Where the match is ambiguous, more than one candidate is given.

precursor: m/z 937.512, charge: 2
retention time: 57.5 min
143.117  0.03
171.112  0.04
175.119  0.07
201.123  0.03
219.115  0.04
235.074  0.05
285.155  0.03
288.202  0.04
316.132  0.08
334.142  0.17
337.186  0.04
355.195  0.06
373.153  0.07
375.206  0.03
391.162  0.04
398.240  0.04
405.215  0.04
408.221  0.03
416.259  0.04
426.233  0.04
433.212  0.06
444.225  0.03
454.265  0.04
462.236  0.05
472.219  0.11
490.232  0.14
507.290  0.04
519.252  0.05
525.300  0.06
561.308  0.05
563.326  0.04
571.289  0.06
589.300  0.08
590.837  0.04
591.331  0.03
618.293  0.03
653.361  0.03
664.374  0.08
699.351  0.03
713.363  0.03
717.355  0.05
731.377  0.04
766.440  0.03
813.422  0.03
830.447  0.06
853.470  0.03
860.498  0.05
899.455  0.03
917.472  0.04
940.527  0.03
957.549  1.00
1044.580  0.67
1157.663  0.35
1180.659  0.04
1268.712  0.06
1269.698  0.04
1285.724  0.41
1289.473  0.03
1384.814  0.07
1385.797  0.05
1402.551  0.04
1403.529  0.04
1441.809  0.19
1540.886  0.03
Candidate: VSM(+15.99)VGVQLSPPVTFQLR (0.99)
Modifications: oxidation on M3
Elemental formula: C84H140N22O24S
Matched intensity: 81%
Species: Homo sapiens
Precursor neutral mass: 1873.009 Da
Marked peaks: 175.119 (y1), 288.202 (y2), 416.259 (y3), 563.326 (y4), 664.374 (y5), 860.498 (y7), 957.549 (y8), 1044.580 (y9), 1157.663 (y10), 1285.724 (y11), 1441.809 (y13), 1540.886 (y14), 334.142 (b3), 433.212 (b4), 490.232 (b5), 589.300 (b6), 717.355 (b7), 830.447 (b8), 917.472 (b9), 940.527 (y8-NH3), 316.132 (b3-H2O), 426.233 (b5-CH4SO), 472.219 (b5-H2O), 525.300 (b6-CH4SO), 571.289 (b6-H2O), 653.361 (b7-CH4SO), 699.351 (b7-H2O), 766.440 (b8-CH4SO), 813.422 (b8-NH3), 853.470 (b9-CH4SO), 899.455 (b9-H2O), 405.215 (a4), 462.236 (a5), 561.308 (a6), 201.123 (internal-LS), 235.074 (internal-SM(+15.99)), 285.155 (internal-GVQ), 391.162 (internal-SM(+15.99)VG), 398.240 (internal-GVQL)

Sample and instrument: Sample origin: Homo sapiens. Spectra were acquired by HCD fragmentation.